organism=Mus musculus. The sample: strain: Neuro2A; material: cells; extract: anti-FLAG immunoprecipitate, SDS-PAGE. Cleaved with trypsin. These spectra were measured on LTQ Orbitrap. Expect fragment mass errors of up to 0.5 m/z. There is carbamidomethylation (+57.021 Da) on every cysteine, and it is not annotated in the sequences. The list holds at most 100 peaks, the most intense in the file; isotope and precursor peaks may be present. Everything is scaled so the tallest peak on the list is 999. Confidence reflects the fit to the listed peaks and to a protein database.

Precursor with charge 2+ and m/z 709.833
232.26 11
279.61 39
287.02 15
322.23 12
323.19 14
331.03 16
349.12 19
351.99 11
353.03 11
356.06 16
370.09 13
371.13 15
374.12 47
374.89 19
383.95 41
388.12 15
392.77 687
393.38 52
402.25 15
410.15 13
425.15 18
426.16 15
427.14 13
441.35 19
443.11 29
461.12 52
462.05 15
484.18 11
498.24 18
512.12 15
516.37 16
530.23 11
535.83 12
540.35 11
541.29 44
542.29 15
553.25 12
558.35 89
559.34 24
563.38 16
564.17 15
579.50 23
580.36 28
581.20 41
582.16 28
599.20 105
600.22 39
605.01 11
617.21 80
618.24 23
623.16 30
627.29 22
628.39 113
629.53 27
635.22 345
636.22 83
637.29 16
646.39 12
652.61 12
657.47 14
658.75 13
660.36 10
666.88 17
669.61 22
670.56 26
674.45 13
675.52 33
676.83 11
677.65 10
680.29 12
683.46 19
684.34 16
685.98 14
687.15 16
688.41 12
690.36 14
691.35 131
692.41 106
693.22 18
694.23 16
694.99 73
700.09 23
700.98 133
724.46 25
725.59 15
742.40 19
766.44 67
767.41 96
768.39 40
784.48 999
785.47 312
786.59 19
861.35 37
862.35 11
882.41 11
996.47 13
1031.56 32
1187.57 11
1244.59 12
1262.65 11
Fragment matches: y5 = 558.35, y7 +PE = 784.48, y7^2+ = 392.77, y12^2+ = 579.50, b8 = 635.22, b10 +PE = 861.35, b12 +GL = 1031.56, y5-NH3 = 541.29, y7-H2O = 766.44, y7-NH3 = 767.41, b8-H2O = 617.21, parent-H2O^2+ = 700.98, y5-NH3 M+1 = 542.29, y5 M+1 = 559.34, b8-H2O M+1 = 618.24, b8 M+1 = 636.22, y7-NH3 M+1 = 768.39, y7 M+1 = 785.47, b10 M+1 = 862.35
Best match: SSSSGGGDPEGLRGR
Confidence: almost certain, 99%
Mods: none | Formula: C54H91N21O24 | Monoisotopic mass: 1417.6546 Da | Share of listed intensity explained: 62% | From protein: Monofunctional C1-tetrahydrofolate synthase, mitochondrial (Mthfd1l, Q3V3R1) | Stretches of unproven order: S4-D8, P9-E10, G11-L12, R13-R15